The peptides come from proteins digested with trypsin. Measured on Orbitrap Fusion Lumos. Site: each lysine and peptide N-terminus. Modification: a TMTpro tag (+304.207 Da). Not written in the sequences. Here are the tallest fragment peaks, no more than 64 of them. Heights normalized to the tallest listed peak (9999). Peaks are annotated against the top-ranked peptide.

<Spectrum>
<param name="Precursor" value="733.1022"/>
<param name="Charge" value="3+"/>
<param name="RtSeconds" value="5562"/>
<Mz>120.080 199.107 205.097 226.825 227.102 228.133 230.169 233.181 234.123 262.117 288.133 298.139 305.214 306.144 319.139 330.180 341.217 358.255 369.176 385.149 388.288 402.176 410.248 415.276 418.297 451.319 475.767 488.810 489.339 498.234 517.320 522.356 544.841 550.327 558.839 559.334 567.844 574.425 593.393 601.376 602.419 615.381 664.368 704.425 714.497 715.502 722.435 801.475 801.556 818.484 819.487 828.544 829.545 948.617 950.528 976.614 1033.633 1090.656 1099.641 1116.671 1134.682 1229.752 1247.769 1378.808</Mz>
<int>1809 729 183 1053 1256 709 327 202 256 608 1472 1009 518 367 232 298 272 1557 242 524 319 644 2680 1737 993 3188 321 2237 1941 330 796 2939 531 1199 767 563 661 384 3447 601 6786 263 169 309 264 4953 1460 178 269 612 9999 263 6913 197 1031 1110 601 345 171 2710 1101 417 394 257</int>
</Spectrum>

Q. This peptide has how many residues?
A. Residues: 15.

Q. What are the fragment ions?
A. 120.080 -> immonium F | 199.107 -> int PE-CO | 205.097 -> int FG | 227.102 -> int PE | 228.133 -> int LN | 234.123 -> int NF-CO | 262.117 -> int NF | 288.133 -> int FGT-H2O | 298.139 -> int PEA | 305.214 -> whole tag | 306.144 -> int FGT | 319.139 -> int NFG | 341.217 -> int ILN | 369.176 -> int PEAA | 410.248 -> y5^2 | 418.297 -> b1 | 451.319 -> y1 | 475.767 -> y6^2 | 489.339 -> b2 | 522.356 -> y2 | 574.425 -> a3 | 593.393 -> y3 | 602.419 -> b3 | 704.425 -> y4-H2O | 715.502 -> b4 | 722.435 -> y4 | 801.475 -> y5-H2O | 801.556 -> a5 | 819.487 -> y5 | 829.545 -> b5 | 948.617 -> a6 | 950.528 -> y6 | 976.614 -> b6 | 1033.633 -> b7 | 1116.671 -> b8-H2O | 1134.682 -> b8 | 1229.752 -> b9-H2O | 1247.769 -> b9 | 1378.808 -> b10

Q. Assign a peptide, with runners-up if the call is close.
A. LAILNFGTLMPEAAK
Conf.: very strong, 99%